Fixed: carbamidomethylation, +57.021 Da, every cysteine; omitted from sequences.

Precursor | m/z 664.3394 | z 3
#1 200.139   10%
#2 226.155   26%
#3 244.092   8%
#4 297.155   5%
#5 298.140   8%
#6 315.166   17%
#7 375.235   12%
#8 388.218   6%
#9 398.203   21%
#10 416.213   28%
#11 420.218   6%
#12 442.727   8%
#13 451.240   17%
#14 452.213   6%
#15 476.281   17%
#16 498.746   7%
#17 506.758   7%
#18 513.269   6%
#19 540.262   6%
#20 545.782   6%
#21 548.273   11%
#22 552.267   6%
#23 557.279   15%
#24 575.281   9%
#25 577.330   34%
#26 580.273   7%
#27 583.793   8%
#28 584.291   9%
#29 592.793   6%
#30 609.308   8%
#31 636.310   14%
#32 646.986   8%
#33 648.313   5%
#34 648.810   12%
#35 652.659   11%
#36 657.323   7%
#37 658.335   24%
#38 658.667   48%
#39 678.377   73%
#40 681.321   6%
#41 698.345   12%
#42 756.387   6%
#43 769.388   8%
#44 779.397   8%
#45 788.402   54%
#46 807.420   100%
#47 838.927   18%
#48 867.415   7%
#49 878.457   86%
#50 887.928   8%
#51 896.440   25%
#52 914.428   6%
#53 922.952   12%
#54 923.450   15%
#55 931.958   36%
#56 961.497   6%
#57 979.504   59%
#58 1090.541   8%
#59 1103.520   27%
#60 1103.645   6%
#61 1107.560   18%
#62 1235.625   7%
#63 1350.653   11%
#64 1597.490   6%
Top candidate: KADTPKDQQTAETTTSLR
Confidence: very high, 99%
Mods: none
Chemical formula: C81H139N25O33
Theoretical neutral mass: 1989.9967 Da
Error: -0.2 ppm
Share of listed intensity explained: 85%
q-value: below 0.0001
Source protein: 60S ribosomal protein L13 (CTHT_0045000, G0S992)
Position in protein: 135-152
Precursor neutral mass: 1989.996 Da
Stretches of unproven order: S16-R18
Ions assigned:
200.139: b2
226.155: internal PK
244.092: internal DQ
297.155: b3-H2O
298.140: b3-NH3
315.166: b3
375.235: y3
388.218: a4
398.203: b4-H2O
416.213: b4
442.727: b8++
476.281: y4
506.758: b9++
513.269: b5
548.273: b10-H2O++
557.279: b10++
577.330: y5
583.793: b11-H2O++
584.291: b11-NH3++
592.793: b11++
609.308: y11-H2O++
648.313: b12-H2O++
648.810: b12-NH3++
657.323: b12++
658.335: prec-H2O+++
658.667: prec-NH3+++
678.377: y6
698.345: internal PKDQQT
756.387: b7
779.397: y14-H2O++
788.402: y14++
807.420: y7
838.927: y15++
867.415: b8-NH3
878.457: y8
887.928: y16-NH3++
896.440: y16++
922.952: y17-H2O++
923.450: y17-NH3++
931.958: y17++
961.497: y9-H2O
979.504: y9
1090.541: y10-NH3
1107.560: y10
1235.625: y11
1350.653: y12

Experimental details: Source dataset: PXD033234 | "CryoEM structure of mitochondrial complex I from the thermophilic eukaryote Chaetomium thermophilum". Taxon: Thermochaetoides thermophila. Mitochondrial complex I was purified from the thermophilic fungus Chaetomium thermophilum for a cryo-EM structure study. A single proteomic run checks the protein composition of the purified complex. Conditions of this sample: material: purified mitochondrial complex I. Peptides were generated by digestion with trypsin. The instrument in this experiment was Orbitrap Fusion Lumos; ions were fragmented by HCD.